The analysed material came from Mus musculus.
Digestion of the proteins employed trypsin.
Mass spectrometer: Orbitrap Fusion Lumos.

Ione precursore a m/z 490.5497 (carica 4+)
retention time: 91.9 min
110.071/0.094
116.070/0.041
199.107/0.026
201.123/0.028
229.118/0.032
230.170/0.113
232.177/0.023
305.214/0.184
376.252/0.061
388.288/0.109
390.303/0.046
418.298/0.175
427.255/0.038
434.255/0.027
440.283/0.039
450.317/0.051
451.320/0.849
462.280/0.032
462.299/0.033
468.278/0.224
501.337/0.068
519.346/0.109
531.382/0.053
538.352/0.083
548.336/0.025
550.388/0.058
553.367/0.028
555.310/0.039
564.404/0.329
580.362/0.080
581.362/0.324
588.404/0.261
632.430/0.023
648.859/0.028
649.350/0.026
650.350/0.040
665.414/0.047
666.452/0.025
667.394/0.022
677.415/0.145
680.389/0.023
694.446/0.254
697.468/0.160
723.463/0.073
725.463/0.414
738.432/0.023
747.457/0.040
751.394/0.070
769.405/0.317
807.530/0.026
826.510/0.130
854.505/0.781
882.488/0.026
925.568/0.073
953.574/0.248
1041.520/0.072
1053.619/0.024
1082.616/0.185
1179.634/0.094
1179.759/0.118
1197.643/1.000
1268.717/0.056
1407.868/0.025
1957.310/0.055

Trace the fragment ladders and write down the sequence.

The precursor appears at m/z 490.5497 with charge 4+; its neutral mass is 1958.170 Da.

From a start of one proton (1.007), the b ions read from the N-terminal end:
b1 418.298: +417.291 = L/I with the terminal +304.21
b2 531.382: +113.084 = L/I
b3 588.404: +57.022 = G
b4 725.463: +137.059 = H
b5 854.505: +129.042 = E
b6 953.574: +99.069 = V
b7 1082.616: +129.042 = E
b8 1197.643: +115.027 = D
Whole peptide (MH+, less water) minus the last b ion: 743.52 = unidentified residues

What the steps support is (+304.21)-LLGHEVED{743.52}; they leave the rest open. L stands for leucine or isoleucine, which have the same mass.

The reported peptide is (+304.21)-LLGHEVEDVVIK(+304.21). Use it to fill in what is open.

743.52 Da is VVIK(+304.21), whose residues add up to 743.523.
The whole peptide comes to 1958.170 Da, against 1958.170 measured.

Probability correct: 99%
Ions assigned: immonium H (110.071); int. EV-28 (201.123); int. EV (229.118); tag ion (305.214); a(1) (390.303); b(1) (418.298); int. DVVI (427.255); y(1) (451.320); b(2) (531.382); y(2) (564.404); b(3) (588.404); b(9)^2+ (648.859); a(4) (697.468); b(4) (725.463); a(5) (826.510); b(5) (854.505); b(6) (953.574); b(7) (1082.616); b(8)-18 (1179.634); b(8) (1197.643)